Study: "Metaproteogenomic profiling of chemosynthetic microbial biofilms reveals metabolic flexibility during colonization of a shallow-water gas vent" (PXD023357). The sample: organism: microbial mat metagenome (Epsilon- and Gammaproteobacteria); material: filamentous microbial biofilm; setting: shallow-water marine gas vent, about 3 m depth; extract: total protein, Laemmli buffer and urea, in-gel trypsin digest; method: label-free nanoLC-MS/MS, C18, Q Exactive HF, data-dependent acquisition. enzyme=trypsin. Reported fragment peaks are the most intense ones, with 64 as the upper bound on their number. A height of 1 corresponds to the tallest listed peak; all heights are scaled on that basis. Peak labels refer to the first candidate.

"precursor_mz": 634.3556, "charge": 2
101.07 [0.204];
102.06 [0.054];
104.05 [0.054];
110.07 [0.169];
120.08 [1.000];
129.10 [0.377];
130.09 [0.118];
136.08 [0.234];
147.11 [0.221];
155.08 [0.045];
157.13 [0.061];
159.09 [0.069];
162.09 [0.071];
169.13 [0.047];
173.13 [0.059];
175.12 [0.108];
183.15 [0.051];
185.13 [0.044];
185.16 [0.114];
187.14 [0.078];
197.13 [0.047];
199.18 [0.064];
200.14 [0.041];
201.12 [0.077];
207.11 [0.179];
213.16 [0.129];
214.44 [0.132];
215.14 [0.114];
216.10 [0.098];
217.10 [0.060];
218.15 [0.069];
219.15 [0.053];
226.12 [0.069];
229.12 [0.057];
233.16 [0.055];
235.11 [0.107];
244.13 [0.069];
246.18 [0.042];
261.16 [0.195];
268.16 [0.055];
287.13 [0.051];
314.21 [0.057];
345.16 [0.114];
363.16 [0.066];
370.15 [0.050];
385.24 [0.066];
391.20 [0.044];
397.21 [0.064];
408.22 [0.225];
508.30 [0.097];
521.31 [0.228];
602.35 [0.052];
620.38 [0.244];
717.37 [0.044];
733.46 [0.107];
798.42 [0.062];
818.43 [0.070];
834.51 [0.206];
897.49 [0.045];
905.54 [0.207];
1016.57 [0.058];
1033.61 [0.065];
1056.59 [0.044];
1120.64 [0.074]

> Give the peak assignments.
| m/z | ion |
|---|---|
| 147.11 | y1 +K |
| 261.16 | y2 +N |
| 408.22 | y3 +F |
| 521.31 | y4 +L |
| 620.38 | y5 +V |
| 733.46 | y6 +I |
| 834.51 | y7 +T |
| 905.54 | y8 +A |
| 1033.61 | y9 +Q |
| 1120.64 | y10 +S |
| 235.11 | b2 +FS |
| 363.16 | b3 +Q |
| 129.10 | y1-H2O |
| 130.09 | y1-NH3 |
| 244.13 | y2-NH3 |
| 391.20 | y3-NH3 |
| 1016.57 | y9-NH3 |
| 508.30 | y9-H2O^2+ |
| 217.10 | b2-H2O |
| 345.16 | b3-H2O |
| 207.11 | a2 |
| 185.16 | int. IV-CO |
| 187.14 | int. TI-CO |
| 197.13 | int. TI-H2O |
| 213.16 | int. IV |
| 215.14 | int. TI |
| 216.10 | int. SQ |
| 287.13 | int. SQA |
| 314.21 | int. TIV |
| 385.24 | int. ATIV |
| 101.07 | Imm-Q |
| 120.08 | Imm-F |

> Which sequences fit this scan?
FSQATIVLFNK
Confidence in the match: very strong
Next best: n/a

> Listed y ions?
y1, y2, y3, y4, y5, y6, y7, y8, y9 and y10.